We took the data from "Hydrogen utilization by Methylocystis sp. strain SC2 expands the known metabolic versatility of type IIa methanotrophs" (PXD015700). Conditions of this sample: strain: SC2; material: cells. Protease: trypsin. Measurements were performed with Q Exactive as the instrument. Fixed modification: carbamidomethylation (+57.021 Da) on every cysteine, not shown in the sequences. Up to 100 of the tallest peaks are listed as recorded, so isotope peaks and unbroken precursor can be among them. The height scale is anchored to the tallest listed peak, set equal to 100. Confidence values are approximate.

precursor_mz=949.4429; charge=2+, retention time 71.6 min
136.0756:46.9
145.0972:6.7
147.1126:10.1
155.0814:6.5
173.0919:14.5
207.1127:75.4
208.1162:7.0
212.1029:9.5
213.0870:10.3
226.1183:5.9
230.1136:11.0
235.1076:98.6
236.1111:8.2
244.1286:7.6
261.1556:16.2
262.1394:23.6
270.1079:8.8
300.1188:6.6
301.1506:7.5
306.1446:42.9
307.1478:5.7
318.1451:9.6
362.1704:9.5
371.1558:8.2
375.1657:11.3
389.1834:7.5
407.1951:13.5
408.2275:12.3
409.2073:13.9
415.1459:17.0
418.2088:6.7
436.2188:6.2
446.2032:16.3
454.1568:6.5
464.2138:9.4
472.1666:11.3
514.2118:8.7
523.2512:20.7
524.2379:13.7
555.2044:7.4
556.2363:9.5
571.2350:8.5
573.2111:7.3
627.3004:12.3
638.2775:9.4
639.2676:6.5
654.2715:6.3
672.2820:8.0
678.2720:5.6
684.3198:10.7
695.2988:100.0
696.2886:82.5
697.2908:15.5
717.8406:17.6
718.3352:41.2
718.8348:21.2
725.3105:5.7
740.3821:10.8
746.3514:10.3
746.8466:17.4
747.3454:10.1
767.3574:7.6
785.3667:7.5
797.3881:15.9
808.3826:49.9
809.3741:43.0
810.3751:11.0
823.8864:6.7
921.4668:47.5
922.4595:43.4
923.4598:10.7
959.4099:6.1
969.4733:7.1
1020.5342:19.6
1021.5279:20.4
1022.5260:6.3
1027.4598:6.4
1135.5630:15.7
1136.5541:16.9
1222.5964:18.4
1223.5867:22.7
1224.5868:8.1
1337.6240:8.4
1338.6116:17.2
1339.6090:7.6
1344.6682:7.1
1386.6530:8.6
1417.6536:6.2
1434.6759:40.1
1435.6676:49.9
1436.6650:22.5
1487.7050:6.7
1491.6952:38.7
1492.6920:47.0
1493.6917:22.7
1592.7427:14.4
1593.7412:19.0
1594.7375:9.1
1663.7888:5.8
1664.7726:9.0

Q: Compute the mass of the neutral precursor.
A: 1896.871 Da = 2 × (m/z − 1.00728).

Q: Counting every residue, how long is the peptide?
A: The peptide is 18 residues long.

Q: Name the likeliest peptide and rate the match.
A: AYATGPDSDVLIGDDFNK
Confidence: 99%

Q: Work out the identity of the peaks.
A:
136.08	imm(Y)
145.10	internal-AT-CO
147.11	y1
155.08	internal-GP
173.09	internal-AT
207.11	a2
208.12	a2 13C
212.10	internal-ATG-H2O
213.09	internal-PD
230.11	internal-ATG
235.11	b2
236.11	b2 13C
244.13	y2-NH3
261.16	y2
270.11	internal-GPD
300.12	internal-PDS
306.14	b3
307.15	b3 13C
371.16	internal-TGPD
389.18	b4-H2O
407.20	b4
408.23	y3
415.15	internal-PDSD
436.22	a5
446.20	b5-H2O
464.21	b5
514.21	internal-PDSDV
523.25	y4
627.30	internal-PDSDVL
638.28	y5
678.27	y6-NH3
695.30	y6
717.84	y13^2+
746.35	y14^2+
746.85	y14^2+ 13C
747.35	y14^2+ 13C2
808.38	y7
823.89	y16-NH3^2+
921.47	y8
959.41	b10-H2O
1020.53	y9
1135.56	y10
1222.60	y11
1337.62	y12
1417.65	y13-NH3
1434.68	y13
1435.67	y13 13C
1436.67	y13 13C2
1491.70	y14
1492.69	y14 13C
1493.69	y14 13C2
1592.74	y15
1593.74	y15 13C
1594.74	y15 13C2
1663.79	y16

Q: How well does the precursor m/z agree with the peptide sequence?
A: The m/z calculates to 949.4443, so the error is -1.5 ppm.

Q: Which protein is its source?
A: Methanol dehydrogenase (LMG27198_46080, A0A9W6LUK1, Methylocystis echinoides), residues 225 to 242; it is shared, with other genes numbering 2.

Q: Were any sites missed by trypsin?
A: The peptide contains none.